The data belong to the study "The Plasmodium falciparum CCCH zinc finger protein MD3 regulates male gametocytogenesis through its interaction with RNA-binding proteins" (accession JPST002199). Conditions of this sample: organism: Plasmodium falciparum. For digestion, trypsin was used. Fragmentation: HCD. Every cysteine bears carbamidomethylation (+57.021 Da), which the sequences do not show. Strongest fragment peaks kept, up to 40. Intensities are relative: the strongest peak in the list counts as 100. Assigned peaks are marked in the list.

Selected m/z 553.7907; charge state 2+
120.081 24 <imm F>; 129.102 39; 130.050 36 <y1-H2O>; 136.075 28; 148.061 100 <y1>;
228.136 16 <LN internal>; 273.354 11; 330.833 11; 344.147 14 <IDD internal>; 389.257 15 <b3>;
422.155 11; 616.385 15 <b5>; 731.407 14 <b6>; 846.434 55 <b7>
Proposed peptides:
- KFLNIDDIE (99%)
Mods: none
Molecular formula: C50H79N11O17
Cleavages seen: 5 of 8
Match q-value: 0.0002
Order not fixed by the main ion series: K1-L3, N4-I5